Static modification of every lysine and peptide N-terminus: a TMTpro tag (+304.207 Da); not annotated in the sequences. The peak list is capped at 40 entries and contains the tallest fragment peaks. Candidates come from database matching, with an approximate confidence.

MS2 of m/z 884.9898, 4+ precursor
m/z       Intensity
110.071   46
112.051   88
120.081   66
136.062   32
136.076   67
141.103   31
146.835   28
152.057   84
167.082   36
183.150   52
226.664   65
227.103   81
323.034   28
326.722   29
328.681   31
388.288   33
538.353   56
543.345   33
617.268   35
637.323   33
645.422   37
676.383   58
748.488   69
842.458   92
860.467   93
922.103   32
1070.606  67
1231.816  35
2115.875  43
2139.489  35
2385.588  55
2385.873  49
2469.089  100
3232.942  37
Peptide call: IEEPSPIVYSLPAPELPEAFFGTPISK [uncertain, 60%]; anything else [uncertain, 40%]
Neutral mass: 3535.930 Da
Explained peaks: 860.467 is b_5 | 842.458 is b_5-H2O | 748.488 is y_4 | 1070.606 is b_7 | 136.076 is immonium Y | 120.081 is immonium F | 676.383 is b_3 | 538.353 is y_2 | 637.323 is int. PELPEA

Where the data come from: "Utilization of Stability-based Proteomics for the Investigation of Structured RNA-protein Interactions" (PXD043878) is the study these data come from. Sample origin: Homo sapiens. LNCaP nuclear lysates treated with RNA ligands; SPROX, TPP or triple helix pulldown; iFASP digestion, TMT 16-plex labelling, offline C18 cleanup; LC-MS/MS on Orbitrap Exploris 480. Recorded for this sample: strain: LNCaP; material: nuclear lysate. The proteins underwent trypsin digestion. Fragmentation by HCD; spectra measured on Orbitrap Exploris 480.